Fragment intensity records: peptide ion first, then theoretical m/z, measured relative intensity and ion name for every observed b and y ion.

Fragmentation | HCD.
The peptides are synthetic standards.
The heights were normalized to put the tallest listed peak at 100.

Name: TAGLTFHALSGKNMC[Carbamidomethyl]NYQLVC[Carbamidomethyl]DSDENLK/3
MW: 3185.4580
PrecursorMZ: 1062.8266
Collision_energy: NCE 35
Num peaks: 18
147.1128 56 y(1)
173.0921 40 b(2)
230.1135 100 b(3)
260.1969 43 y(2)
343.1976 18 b(4)
374.2398 64 y(3)
444.2453 20 b(5)
503.2824 42 y(4)
618.3093 25 y(5)
705.3414 59 y(6)
728.3726 39 b(7)
799.4097 65 b(8)
820.3683 24 y(7)
912.4938 49 b(9)
980.3989 68 y(8)
1079.4674 62 y(9)
1192.5514 34 y(10)
1298.6852 17 b(13)

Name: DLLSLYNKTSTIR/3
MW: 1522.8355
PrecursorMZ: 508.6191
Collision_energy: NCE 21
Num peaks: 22
175.1190 1 y(1)
229.1183 24 b(2)
238.6450 1 y(4)^2+
288.2030 1 y(2)
342.2024 6 b(3)
353.2163 1 y(6)^2+
389.2507 1 y(3)
410.2378 1 y(7)^2+
429.2344 1 b(4)
474.2635 1 b(8)^2+
476.2827 3 y(4)
491.7694 8 y(8)^2+
524.7873 1 b(9)^2+
542.3184 1 b(5)
548.3115 9 y(9)^2+
577.3304 2 y(5)
591.8275 62 y(10)^2+
648.3695 100 y(11)^2+
704.9116 1 y(12)^2+
819.4683 1 y(7)
947.5197 1 b(8)
982.5316 1 y(8)

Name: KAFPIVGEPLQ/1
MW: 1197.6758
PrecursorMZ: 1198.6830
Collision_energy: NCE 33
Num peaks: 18
147.0764 18 y(1)
200.1394 3 b(2)
260.1605 10 y(2)
347.2078 29 b(3)
357.2133 67 y(3)
444.2605 9 b(4)
486.2558 4 y(4)
543.2773 5 y(5)
557.3446 44 b(5)
642.3457 9 y(6)
656.4130 68 b(6)
713.4344 18 b(7)
842.4771 100 b(8)
852.4825 37 y(8)
939.5298 6 b(9)
999.5510 8 y(9)
1052.6139 15 b(10)
1070.5880 3 y(10)

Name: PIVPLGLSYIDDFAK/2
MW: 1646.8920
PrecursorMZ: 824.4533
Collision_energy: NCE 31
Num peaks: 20
147.1128 3 y(1)
211.1441 100 b(2)
218.1499 2 y(2)
310.2125 35 b(3)
365.2183 2 y(3)
407.2653 2 b(4)
480.2453 4 y(4)
520.3494 2 b(5)
595.2722 4 y(5)
669.8506 20 y(12)^2+
690.4549 2 b(7)
708.3563 4 y(6)
719.3848 9 y(13)^2+
871.4196 5 y(7)
958.4517 10 y(8)
1071.5356 2 y(9)
1128.5571 14 y(10)
1241.6412 6 y(11)
1338.6940 64 y(12)
1437.7625 8 y(13)